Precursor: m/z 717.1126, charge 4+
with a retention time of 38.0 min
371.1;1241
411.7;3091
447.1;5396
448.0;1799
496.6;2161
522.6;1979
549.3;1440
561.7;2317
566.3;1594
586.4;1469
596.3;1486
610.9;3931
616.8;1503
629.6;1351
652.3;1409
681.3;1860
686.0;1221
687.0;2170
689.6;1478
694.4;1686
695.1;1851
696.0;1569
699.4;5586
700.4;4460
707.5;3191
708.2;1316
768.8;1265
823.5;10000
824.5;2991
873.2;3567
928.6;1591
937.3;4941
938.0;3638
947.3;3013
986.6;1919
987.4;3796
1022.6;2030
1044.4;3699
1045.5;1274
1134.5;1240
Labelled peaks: 522.6 y(10)++, 823.5 y(16)++, 873.2 y(17)++ +V, 937.3 y(18)++ +E, 987.4 y(19)++ +V, 1022.6 y(20)++ +A, 371.1 b(3) +RTL, 694.4 b(6) +HEG, 411.7 b(7)++ +Q, 447.1 b(8)++ +A, 561.7 b(10)++ +VE, 610.9 b(11)++ +V, 699.4 b(20)+++, 928.6 y(18)-H2O++
Proposed peptide: RTLHEGQAVEVPDESSSSADKPELGVK [90%]
Elemental formula: C120H197N35O46 | Matched intensity: 49% | Bonds covered: 9 of 26 | Precursor neutral mass: 2864.421 Da

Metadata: The protein sample was treated with trypsin for digestion. The spectra were recorded with CID fragmentation. Low-resolution MS/MS; allow 0.5 m/z on fragment masses.